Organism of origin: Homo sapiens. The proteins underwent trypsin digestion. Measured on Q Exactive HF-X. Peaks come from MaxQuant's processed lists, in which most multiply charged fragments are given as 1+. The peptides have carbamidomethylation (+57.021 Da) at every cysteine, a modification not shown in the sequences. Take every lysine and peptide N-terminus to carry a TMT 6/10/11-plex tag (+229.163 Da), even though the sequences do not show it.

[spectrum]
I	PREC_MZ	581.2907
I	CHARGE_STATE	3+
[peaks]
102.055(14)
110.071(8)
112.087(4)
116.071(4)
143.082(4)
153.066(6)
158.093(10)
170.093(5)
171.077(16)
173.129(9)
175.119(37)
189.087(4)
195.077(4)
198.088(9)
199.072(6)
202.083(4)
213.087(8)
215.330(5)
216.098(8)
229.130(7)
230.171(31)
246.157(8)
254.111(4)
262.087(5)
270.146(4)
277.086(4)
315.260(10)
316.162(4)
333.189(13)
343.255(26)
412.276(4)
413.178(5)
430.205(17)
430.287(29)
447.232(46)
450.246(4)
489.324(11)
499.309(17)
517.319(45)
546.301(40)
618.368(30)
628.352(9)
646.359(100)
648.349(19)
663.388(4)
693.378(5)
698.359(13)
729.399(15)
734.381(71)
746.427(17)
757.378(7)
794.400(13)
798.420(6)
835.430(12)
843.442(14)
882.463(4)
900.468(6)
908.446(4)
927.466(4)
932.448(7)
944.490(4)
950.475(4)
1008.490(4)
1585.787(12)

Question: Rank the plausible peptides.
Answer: LSSEM(ox)NTSTVNSAR
Certainty: 0.99

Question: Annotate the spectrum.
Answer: 102.055 -> immonium E | 112.087 -> immonium R-NH3 | 158.093 -> y1-NH3 | 171.077 -> internal TS-H2O | 175.119 -> y1 | 189.087 -> internal TS | 198.088 -> internal NT-H2O | 202.083 -> internal NS | 216.098 -> internal NT | 229.130 -> y2-NH3 | 230.171 -> whole tag | 246.157 -> y2 | 262.087 -> internal M(ox)N | 277.086 -> internal EM(ox) | 315.260 -> a1 | 316.162 -> y3-NH3 | 333.189 -> y3 | 343.255 -> b1 | 412.276 -> b2-H2O | 430.205 -> y4-NH3 | 430.287 -> b2 | 447.232 -> y4 | 489.324 -> a3 | 499.309 -> b3-H2O | 517.319 -> b3 | 546.301 -> y5 | 618.368 -> a4 | 628.352 -> b4-H2O | 646.359 -> b4 | 729.399 -> b5-CH4SO | 734.381 -> y7 | 835.430 -> y8 | 843.442 -> b6-CH4SO | 932.448 -> y9-NH3 | 944.490 -> b7-CH4SO | 1008.490 -> b7

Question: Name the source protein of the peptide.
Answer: Lamin-B1 (LMNB1, P20700), residues 277 to 290.

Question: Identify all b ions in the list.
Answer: b1, b2, b3, b4 and b7.

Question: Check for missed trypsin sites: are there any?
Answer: None.

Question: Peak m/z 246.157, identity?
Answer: The peak at m/z 246.157 is the ion y2, which here means the last 2 residues (AR), charge 1+.